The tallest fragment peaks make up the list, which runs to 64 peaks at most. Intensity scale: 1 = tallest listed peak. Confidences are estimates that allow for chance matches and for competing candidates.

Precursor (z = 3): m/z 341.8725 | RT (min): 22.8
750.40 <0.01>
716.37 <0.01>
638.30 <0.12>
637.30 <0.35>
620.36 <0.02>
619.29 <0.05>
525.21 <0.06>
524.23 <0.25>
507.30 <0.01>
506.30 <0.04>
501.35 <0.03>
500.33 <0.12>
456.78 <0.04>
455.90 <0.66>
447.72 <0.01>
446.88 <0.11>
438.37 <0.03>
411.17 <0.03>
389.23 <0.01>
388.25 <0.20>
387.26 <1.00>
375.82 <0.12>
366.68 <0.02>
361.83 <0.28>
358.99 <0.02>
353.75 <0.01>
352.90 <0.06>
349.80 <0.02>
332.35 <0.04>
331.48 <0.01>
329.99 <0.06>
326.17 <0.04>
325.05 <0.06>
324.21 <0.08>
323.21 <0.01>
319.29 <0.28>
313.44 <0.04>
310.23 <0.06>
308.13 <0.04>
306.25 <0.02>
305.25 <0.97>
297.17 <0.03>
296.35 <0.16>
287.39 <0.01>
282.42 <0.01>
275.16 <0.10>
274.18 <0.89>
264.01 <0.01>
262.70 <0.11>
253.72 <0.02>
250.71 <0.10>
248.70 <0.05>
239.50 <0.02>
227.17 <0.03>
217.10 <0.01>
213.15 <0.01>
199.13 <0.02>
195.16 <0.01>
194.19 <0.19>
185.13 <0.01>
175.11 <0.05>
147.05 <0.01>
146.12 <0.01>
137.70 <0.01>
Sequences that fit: {"LGHSEIIVR": "very likely"}
Modifications: none | Chemical formula: C45H78N14O13 | Calculated monoisotopic mass: 1022.5873 Da | Explained intensity: 67% | Bonds covered: 6 of 8 | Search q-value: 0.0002 | From protein: FHA domain-containing protein FhaA (fhaA, P71590) | Taxon: Mycobacterium tuberculosis | Order not shown by the fragments: G2-H3, S4-E5
Annotation: y1 175.11; y3++ 194.19; y4++ 250.71; b5++ 262.70; y2 274.18; b3 308.13; b6-H2O++ 310.23; b6++ 319.29; b7++ 375.82; y3 387.26; y3 isotope 388.25; y8-H2O++ 446.88; y8++ 455.90; y4 500.33; y4 isotope 501.35; b5-H2O 506.30; b5-H2O isotope 507.30; b5 524.23; b5 isotope 525.21; b6-H2O 619.29; b6-H2O isotope 620.36; b6 637.30; b6 isotope 638.30; b7 750.40

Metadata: This one is from Mycobacterium tuberculosis variant bovis BCG. The sample: strain: BCG; material: membrane vesicles; extract: SDS-PAGE in-gel tryptic digest. Enzymatic digestion was performed using trypsin. Acquisition was done on LTQ Orbitrap Velos Pro. Fragment masses are of low resolution, good to about 0.5 m/z.